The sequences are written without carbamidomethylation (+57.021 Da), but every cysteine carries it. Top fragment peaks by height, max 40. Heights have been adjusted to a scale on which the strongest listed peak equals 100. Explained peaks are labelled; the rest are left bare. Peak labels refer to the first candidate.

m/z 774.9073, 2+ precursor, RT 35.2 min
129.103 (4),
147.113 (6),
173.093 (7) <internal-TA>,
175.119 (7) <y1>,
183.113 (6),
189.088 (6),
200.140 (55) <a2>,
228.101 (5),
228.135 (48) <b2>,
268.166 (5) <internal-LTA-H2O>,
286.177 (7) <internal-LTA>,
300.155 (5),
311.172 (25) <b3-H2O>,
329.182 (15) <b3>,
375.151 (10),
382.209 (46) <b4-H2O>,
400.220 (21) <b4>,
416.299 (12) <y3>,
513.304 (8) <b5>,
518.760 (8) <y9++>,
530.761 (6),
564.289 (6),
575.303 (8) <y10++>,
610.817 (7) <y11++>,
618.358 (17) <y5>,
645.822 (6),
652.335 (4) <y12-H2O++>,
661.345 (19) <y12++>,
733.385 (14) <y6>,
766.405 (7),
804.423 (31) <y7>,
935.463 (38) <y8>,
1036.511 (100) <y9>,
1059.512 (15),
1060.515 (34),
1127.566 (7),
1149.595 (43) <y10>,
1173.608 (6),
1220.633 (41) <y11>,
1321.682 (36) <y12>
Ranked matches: {"NLTAITMADSDKLR": "99%"}
Error: +1.5 ppm; Share of listed intensity explained: 83%; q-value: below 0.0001; From protein: peptidase Do (GPY51_09035, A0A6L9JHY0); Residues: 153-166; Residues the ladder does not order: N1-L2, S10-D11, K12-L13

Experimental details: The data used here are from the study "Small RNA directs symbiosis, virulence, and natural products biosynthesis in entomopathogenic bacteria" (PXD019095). The sample was taken from Photorhabdus laumondii. Proteins were proteolysed with trypsin. The experiment used Q Exactive as its mass spectrometer.